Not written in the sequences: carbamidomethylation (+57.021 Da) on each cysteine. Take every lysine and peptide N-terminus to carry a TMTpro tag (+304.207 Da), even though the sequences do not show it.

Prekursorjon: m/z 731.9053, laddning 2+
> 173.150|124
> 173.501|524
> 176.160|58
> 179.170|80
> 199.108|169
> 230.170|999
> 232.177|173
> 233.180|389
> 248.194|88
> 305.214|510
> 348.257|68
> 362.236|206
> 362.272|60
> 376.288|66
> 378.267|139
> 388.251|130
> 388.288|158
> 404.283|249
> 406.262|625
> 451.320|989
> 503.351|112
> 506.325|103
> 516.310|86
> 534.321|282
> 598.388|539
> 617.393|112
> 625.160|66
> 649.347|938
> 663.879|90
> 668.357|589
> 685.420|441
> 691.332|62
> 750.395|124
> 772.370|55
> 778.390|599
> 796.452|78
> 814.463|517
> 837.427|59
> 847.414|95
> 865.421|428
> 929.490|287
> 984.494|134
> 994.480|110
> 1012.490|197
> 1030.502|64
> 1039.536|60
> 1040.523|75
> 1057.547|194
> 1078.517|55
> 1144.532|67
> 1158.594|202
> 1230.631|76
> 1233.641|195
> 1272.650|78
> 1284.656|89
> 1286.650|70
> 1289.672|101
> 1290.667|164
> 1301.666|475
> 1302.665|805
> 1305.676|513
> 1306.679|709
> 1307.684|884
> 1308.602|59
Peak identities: y1 at 451.32; b3 at 649.35; b1 at 406.26; b4 at 778.39; y2 at 598.39; y4 at 814.46; whole tag at 305.21; y3 at 685.42; b5 at 865.42; y5 at 929.49; b2 at 534.32; b6 at 1012.49; y6 at 1057.55; a1 at 378.27; a6 at 984.49; a4 at 750.40; b6-H2O at 994.48; a2 at 506.33; b5-H2O at 847.41; b2-H2O at 516.31; y4-H2O at 796.45; y6-NH3 at 1040.52; y6-H2O at 1039.54; a5 at 837.43
Likeliest peptide: TQDESFK
Confidence: 99%
Modifications: only the fixed ones
Chemical formula: C52[13C]14H105N11[15N]4O21
Mass error: -0.0 ppm
Share of listed intensity explained: 45%
Cleavages seen: 6 of 6
Organism: Rattus norvegicus
Observed mass: 1461.796 Da
Stretches of unproven order: none

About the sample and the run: Source organism: Rattus norvegicus. Experimental condition: material: whole brain. Protease used: trypsin. MS instrument: Orbitrap Fusion | fragmentation: HCD.